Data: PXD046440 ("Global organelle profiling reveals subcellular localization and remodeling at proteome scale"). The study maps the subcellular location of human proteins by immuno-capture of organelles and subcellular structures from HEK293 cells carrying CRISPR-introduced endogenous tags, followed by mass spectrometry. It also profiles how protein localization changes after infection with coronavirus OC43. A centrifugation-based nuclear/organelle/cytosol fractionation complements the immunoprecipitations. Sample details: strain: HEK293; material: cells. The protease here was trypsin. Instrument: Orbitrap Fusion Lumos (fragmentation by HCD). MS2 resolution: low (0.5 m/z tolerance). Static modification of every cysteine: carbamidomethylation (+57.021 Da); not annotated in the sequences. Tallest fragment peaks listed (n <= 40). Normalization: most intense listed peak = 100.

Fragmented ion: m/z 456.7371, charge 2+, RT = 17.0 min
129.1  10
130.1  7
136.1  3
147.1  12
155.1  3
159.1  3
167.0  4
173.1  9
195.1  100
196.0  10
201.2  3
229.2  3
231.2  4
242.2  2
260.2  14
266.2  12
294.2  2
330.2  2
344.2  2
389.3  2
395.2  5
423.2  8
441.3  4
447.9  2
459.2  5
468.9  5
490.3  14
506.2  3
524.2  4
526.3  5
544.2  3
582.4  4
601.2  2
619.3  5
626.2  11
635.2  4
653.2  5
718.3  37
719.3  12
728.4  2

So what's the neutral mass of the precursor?
It is 911.460 Da, since (m/z − 1.00728) × 2 gives that value.

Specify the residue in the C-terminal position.
Residue: lysine (K).

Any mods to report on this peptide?
None.

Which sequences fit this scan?
ATSETYLK - secure, 99%

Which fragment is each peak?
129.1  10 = y1-H2O
130.1  7 = ?
136.1  3 = Imm-Y
147.1  12 = y1
155.1  3 = b2-H2O
159.1  3 = ?
167.0  4 = ?
173.1  9 = b2
195.1  100 = ?
196.0  10 = ?
201.2  3 = ?
229.2  3 = ?
231.2  4 = ?
242.2  2 = ?
260.2  14 = y2 or b3
266.2  12 = ?
294.2  2 = ?
330.2  2 = ?
344.2  2 = ?
389.3  2 = b4
395.2  5 = ?
423.2  8 = y3
441.3  4 = ?
447.9  2 = ?
459.2  5 = ?
468.9  5 = ?
490.3  14 = b5
506.2  3 = ?
524.2  4 = y4
526.3  5 = ?
544.2  3 = ?
582.4  4 = ?
601.2  2 = ?
619.3  5 = ?
626.2  11 = ?
635.2  4 = ?
653.2  5 = ?
718.3  37 = ?
719.3  12 = ?
728.4  2 = ?

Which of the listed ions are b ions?
b2, b4 and b5.

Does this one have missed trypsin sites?
No missed sites.

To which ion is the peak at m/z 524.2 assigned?
m/z 524.2 is y4: the last 4 residues (TYLK), charge 1+.

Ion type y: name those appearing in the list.
y1, y3 and y4.